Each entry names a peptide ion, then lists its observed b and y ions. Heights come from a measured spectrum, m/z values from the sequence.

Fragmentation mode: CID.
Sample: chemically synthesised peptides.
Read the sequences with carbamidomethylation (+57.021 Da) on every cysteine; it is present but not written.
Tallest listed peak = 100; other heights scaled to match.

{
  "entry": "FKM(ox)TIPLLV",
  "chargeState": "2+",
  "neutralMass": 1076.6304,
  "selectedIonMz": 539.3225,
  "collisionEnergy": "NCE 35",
  "msms": [[231.1703, 9, "y2"], [276.1707, 1, "b2"], [423.2061, 3, "b3"], [424.2409, 5, "b7²⁺"], [441.3072, 100, "y4"], [480.7830, 79, "b8²⁺"], [524.2537, 6, "b4"], [554.3912, 2, "y5"], [637.3378, 94, "b5"], [734.3906, 1, "b6"], [802.4743, 2, "y7"], [847.4746, 15, "b7"], [960.5587, 7, "b8"]]
}

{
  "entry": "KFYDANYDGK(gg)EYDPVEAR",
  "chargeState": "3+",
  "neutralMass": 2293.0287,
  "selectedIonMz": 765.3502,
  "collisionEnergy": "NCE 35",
  "msms": [[246.1561, 8, "y2"], [276.1707, 2, "b2"], [286.1635, 2, "y5²⁺"], [375.1987, 5, "y3"], [439.2340, 4, "b3"], [474.2671, 2, "y4"], [537.7300, 2, "b9²⁺"], [554.2609, 14, "b4"], [571.3198, 100, "y5"], [610.7990, 8, "y9²⁺"], [625.2980, 8, "b5"], [639.3097, 27, "y10²⁺"], [658.7990, 12, "b10²⁺"], [686.3468, 34, "y6"], [696.8231, 7, "y11²⁺"], [723.3203, 22, "b11²⁺"], [739.3409, 8, "b6"], [778.3548, 3, "y12²⁺"], [804.8519, 11, "b12²⁺"], [835.3763, 5, "y13²⁺"], [849.4101, 47, "y7"], [862.3654, 51, "b13²⁺"], [870.8948, 15, "y14²⁺"], [902.4043, 14, "b7"], [928.4083, 8, "y15²⁺"], [960.4260, 8, "b15²⁺"], [978.4527, 35, "y8"], [1009.9399, 8, "y16²⁺"], [1017.4312, 29, "b8"], [1024.9473, 16, "b16²⁺"], [1060.4658, 4, "b17²⁺"], [1074.4528, 8, "b9"], [1083.4741, 37, "y17²⁺"], [1277.6121, 3, "y10"], [1316.5906, 2, "b10"]]
}

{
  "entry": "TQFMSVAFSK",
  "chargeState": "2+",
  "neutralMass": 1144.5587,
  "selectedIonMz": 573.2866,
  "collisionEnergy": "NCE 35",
  "msms": [[230.1135, 27, "b2"], [234.1448, 3, "y2"], [377.1819, 10, "b3"], [381.2133, 5, "y3"], [452.2504, 5, "y4"], [508.2224, 4, "b4"], [522.7628, 2, "y9²⁺"], [551.3188, 6, "y5"], [638.3508, 12, "y6"], [694.3229, 2, "b6"], [765.3600, 2, "b7"], [769.3913, 20, "y7"], [912.4284, 2, "b8"], [916.4597, 100, "y8"]]
}

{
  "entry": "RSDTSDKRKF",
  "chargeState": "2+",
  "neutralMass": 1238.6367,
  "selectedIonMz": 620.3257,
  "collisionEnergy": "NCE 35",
  "msms": [[294.1812, 2, "y2"], [347.2057, 2, "y5²⁺"], [359.1674, 16, "b3"], [395.6881, 4, "b7²⁺"], [473.7387, 8, "b8²⁺"], [537.7861, 45, "b9²⁺"], [542.2751, 40, "y9²⁺"], [578.3773, 80, "y4"], [662.2740, 100, "b6"], [790.3690, 2, "b7"], [881.4839, 2, "y7"], [996.5109, 3, "y8"], [1083.5430, 15, "y9"]]
}

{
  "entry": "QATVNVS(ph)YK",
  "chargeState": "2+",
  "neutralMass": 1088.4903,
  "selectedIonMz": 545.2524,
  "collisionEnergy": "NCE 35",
  "msms": [[200.1030, 9, "b2"], [301.1506, 9, "b3"], [310.1761, 12, "y2"], [345.6465, 28, "y5²⁺"], [400.2191, 6, "b4"], [445.7046, 27, "y7²⁺"], [477.1745, 87, "y3"], [481.2231, 18, "y8²⁺"], [576.2429, 33, "y4"], [613.3304, 2, "b6"], [690.2858, 100, "y5"], [780.3287, 2, "b7"], [789.3542, 21, "y6"], [890.4019, 22, "y7"], [943.3921, 2, "b8"], [961.4390, 5, "y8"]]
}

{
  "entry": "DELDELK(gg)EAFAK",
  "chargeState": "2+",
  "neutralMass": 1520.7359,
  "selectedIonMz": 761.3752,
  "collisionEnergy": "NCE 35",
  "msms": [[218.1499, 5, "y2"], [245.0768, 26, "b2"], [358.1609, 20, "b3"], [365.2183, 38, "y3"], [436.2554, 36, "y4"], [460.7636, 4, "y7²⁺"], [473.1878, 17, "b4"], [525.2849, 6, "y8²⁺"], [543.7511, 1, "b8²⁺"], [565.2980, 69, "y5"], [582.7984, 28, "y9²⁺"], [602.2304, 20, "b5"], [639.3405, 72, "y10²⁺"], [652.8039, 2, "b10²⁺"], [688.3224, 3, "b11²⁺"], [715.3145, 25, "b6"], [807.4359, 100, "y6"], [920.5200, 62, "y7"], [957.4524, 22, "b7"], [1049.5626, 51, "y8"], [1086.4950, 12, "b8"], [1157.5321, 23, "b9"], [1164.5895, 65, "y9"], [1277.6736, 11, "y10"], [1304.6005, 21, "b10"], [1375.6376, 19, "b11"]]
}

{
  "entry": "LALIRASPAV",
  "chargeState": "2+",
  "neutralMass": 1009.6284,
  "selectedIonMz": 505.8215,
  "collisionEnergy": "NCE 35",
  "msms": [[185.1284, 13, "b2"], [189.1234, 2, "y2"], [284.2025, 1, "b5²⁺"], [286.1761, 56, "y3"], [298.2125, 12, "b3"], [357.2189, 2, "y7²⁺"], [363.2371, 3, "b7²⁺"], [373.2082, 7, "y4"], [411.2966, 17, "b4"], [413.7609, 68, "y8²⁺"], [444.2453, 6, "y5"], [447.2820, 89, "b9²⁺"], [449.2794, 6, "y9²⁺"], [567.3977, 9, "b5"], [600.3464, 13, "y6"], [638.4348, 11, "b6"], [713.4304, 19, "y7"], [725.4669, 100, "b7"], [822.5196, 1, "b8"], [826.5145, 41, "y8"], [893.5567, 25, "b9"], [897.5516, 5, "y9"]]
}

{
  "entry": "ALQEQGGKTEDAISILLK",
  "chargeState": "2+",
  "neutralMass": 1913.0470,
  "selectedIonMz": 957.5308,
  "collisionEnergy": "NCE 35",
  "msms": [[313.1870, 9, "b3"], [373.2809, 40, "y3"], [442.2296, 18, "b4"], [486.3650, 15, "y4"], [521.7618, 4, "b10²⁺"], [551.8214, 6, "y10²⁺"], [570.2882, 27, "b5"], [573.3970, 56, "y5"], [579.2753, 9, "b11²⁺"], [614.7938, 29, "b12²⁺"], [615.8688, 22, "y11²⁺"], [627.3097, 18, "b6"], [644.3796, 5, "y12²⁺"], [671.3359, 13, "b13²⁺"], [672.8903, 5, "y13²⁺"], [684.3311, 21, "b7"], [686.4811, 13, "y6"], [714.8519, 18, "b14²⁺"], [736.9196, 38, "y14²⁺"], [757.5182, 100, "y7"], [771.3939, 13, "b15²⁺"], [801.4409, 46, "y15²⁺"], [812.4261, 25, "b8"], [827.9360, 11, "b16²⁺"], [865.4702, 64, "y16²⁺"], [872.5452, 33, "y8"], [884.4780, 9, "b17²⁺"], [913.4738, 29, "b9"], [922.0122, 11, "y17²⁺"], [1001.5878, 28, "y9"], [1042.5164, 19, "b10"], [1102.6354, 87, "y10"], [1157.5433, 95, "b11"], [1228.5804, 20, "b12"], [1230.7303, 24, "y11"], [1287.7518, 29, "y12"], [1341.6644, 48, "b13"], [1344.7733, 88, "y13"], [1428.6965, 12, "b14"], [1472.8319, 16, "y14"], [1541.7805, 29, "b15"], [1601.8745, 13, "y15"], [1654.8646, 20, "b16"], [1767.9487, 7, "b17"]]
}

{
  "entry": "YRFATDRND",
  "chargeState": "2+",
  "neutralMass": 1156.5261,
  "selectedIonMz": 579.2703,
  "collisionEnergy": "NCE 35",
  "msms": [[248.0877, 3, "y2"], [260.1115, 3, "y4²⁺"], [320.1717, 32, "b2"], [404.1888, 86, "y3"], [455.7301, 46, "b7²⁺"], [467.2401, 5, "b3"], [497.7387, 4, "y8²⁺"], [512.7516, 100, "b8²⁺"], [519.2158, 6, "y4"], [538.2772, 10, "b4"], [620.2634, 10, "y5"], [639.3250, 8, "b5"], [691.3005, 18, "y6"], [754.3519, 99, "b6"], [838.3690, 64, "y7"], [910.4530, 1, "b7"]]
}

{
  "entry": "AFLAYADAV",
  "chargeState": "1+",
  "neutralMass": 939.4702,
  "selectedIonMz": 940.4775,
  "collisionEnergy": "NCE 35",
  "msms": [[332.1969, 2, "b3"], [403.2340, 3, "b4"], [538.2507, 13, "y5"], [566.2973, 12, "b5"], [609.2878, 9, "y6"], [637.3344, 25, "b6"], [722.3719, 6, "y7"], [752.3614, 32, "b7"], [823.3985, 100, "b8"], [869.4404, 1, "y8"]]
}

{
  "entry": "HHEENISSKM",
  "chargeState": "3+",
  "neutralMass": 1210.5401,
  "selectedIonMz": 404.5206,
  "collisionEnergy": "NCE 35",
  "msms": [[150.0583, 4, "y1"], [267.1088, 11, "b4²⁺"], [275.1251, 7, "b2"], [283.1544, 7, "y5²⁺"], [324.1302, 37, "b5²⁺"], [340.1758, 4, "y6²⁺"], [365.1853, 15, "y3"], [380.6723, 37, "b6²⁺"], [424.1883, 7, "b7²⁺"], [452.2173, 100, "y4"], [531.7518, 7, "b9²⁺"], [533.2103, 19, "b4"], [565.3014, 11, "y5"], [647.2532, 30, "b5"]]
}

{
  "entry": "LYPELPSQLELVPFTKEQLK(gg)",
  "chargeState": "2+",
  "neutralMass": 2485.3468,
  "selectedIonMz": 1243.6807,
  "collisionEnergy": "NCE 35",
  "msms": [[616.3341, 1, "b5"], [759.4359, 2, "y5"], [843.9749, 5, "y13²⁺"], [860.4836, 1, "y6"], [928.4775, 1, "b8"], [936.0173, 8, "y15²⁺"], [993.0352, 5, "b17²⁺"], [1007.5520, 3, "y7"], [1104.6047, 56, "y8"], [1105.6069, 100, "y18²⁺"], [1170.6041, 2, "b10"], [1187.1387, 6, "y19²⁺"], [1203.6732, 7, "y9"], [1283.6882, 2, "b11"], [1316.7572, 3, "y10"], [1382.7566, 13, "b12"], [1445.7998, 2, "y11"], [1558.8839, 2, "y12"], [1773.9745, 1, "y14"], [1871.0273, 10, "y15"]]
}